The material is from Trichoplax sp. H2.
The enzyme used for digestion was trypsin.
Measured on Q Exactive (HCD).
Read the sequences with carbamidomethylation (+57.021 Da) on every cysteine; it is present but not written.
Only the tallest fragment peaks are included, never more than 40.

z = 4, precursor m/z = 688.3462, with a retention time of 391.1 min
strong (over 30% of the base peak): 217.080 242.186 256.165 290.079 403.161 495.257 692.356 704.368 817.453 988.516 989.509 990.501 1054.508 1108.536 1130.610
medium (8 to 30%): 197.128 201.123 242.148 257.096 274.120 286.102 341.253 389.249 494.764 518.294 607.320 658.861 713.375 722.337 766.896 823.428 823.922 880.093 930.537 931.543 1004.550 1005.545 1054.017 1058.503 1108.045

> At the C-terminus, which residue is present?
That is lysine (K).

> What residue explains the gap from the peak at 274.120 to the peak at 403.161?
Taking the difference yields 129.041, in agreement with glutamate (E), residue mass 129.043.

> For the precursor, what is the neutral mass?
Neutral mass: 2749.356 Da; formula: (m/z − 1.00728) × 4.

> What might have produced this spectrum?
ICELKPDNTFSESVAEILWENKK
Reliability: 0.99
Competing matches: none in contention

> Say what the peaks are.
274.120 (b2); 389.249 (y3); 403.161 (b3); 518.294 (y4); 658.861 (y11++); 704.368 (y5); 766.896 (y13++); 817.453 (y6); 930.537 (y7); 931.543 (y7 iso1); 1054.017 (y18++); 1108.045 (b19-H2O++); 1108.536 (b19-NH3++); 1130.610 (y9)

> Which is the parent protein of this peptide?
Fatty acid synthase (TRIADDRAFT_31339, B3S912, Trichoplax adhaerens), residues 1209 to 1231.

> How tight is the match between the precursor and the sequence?
The deviation from the calculated m/z of 688.3481 is -2.8 ppm.

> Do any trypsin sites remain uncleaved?
Number missed: 1, directly after K22.